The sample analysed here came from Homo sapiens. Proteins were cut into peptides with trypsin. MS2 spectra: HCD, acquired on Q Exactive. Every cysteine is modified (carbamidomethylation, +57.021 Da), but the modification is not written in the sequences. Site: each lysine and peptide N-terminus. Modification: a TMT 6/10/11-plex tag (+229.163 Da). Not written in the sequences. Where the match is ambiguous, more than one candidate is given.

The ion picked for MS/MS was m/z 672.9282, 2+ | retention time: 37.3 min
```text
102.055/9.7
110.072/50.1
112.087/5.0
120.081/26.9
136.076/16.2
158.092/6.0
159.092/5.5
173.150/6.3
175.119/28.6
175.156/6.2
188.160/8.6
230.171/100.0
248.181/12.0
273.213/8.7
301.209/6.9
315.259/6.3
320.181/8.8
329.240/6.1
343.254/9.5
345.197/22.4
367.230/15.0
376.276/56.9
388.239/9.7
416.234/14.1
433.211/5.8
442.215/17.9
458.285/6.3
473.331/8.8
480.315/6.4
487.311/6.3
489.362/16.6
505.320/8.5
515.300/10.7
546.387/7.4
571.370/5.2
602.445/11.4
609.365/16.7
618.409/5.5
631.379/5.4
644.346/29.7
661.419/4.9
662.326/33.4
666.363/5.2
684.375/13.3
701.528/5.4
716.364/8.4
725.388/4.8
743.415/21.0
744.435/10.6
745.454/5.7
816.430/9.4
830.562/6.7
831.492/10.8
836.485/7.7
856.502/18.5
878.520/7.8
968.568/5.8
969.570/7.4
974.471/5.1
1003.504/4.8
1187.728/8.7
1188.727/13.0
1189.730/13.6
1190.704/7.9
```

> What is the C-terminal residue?
Lysine, i.e. K.

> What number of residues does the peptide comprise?
A total of 8 residues.

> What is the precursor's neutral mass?
1343.842 Da, where the mass equals 2 times (m/z − 1.00728).

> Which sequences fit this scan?
- DAVEVLIK - 0.99

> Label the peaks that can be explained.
{"intact tag": 230.171, "y1": 376.276, "b4": 644.346, "b1": 345.197, "b5": 743.415, "b6": 856.502, "y2": 489.362, "b2": 416.234, "y3": 602.445, "b3": 515.300, "imm E": 102.055, "a2": 388.239, "b7": 969.570, "y5": 830.562, "a3": 487.311}